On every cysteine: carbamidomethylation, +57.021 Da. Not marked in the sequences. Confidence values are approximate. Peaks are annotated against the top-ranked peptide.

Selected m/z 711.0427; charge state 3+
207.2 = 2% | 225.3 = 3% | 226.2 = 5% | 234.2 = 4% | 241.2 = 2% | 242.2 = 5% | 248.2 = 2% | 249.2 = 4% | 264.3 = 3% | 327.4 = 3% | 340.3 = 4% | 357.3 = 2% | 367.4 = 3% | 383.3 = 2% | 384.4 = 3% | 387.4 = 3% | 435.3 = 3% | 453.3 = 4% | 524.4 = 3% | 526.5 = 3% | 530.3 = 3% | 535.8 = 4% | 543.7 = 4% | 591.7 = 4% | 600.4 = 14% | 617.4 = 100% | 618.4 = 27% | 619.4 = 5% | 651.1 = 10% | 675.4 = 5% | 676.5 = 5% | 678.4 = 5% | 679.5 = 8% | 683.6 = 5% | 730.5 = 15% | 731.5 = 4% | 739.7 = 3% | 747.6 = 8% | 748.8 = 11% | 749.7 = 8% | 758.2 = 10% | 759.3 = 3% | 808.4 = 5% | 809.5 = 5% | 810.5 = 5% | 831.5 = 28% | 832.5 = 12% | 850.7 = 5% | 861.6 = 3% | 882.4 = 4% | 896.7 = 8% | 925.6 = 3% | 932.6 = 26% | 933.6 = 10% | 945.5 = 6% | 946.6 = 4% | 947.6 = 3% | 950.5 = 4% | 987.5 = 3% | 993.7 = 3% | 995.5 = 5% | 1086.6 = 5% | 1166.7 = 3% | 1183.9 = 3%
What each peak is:
234.2 → y2 +SK
617.4 → y6
730.5 → y7 +L
831.5 → y8 +T
932.6 → y9 +T
747.6 → b7
1086.6 → b10 +PQN
651.1 → b12 2+ +LT
758.2 → b14 2+ +TL
387.4 → b4-H2O
207.2 → a2
264.3 → a3
600.4 → b11 2+ or y6-NH3
618.4 → y6 iso1
731.5 → y7 iso1
832.5 → y8 iso1
933.6 → y9 iso1
ID: SFGLRDAPQNLTTLPTANSK 90%
Monoisotopic mass: 2130.1069 Da | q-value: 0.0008 | From protein: ATP-dependent RNA helicase (DDX31, A0A8V1AJY9) | Position in protein: 649-668 | Organism: Gallus gallus | Observed mass: 2130.106 Da | Order not shown by the fragments: S1-A7, P8-N10, P15-N18, S19-K20

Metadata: The sample analysed here came from Gallus gallus. Enzymatic digestion was performed using trypsin. Note that the instrument was LTQ Orbitrap Velos. Expect fragment mass errors of up to 0.5 m/z.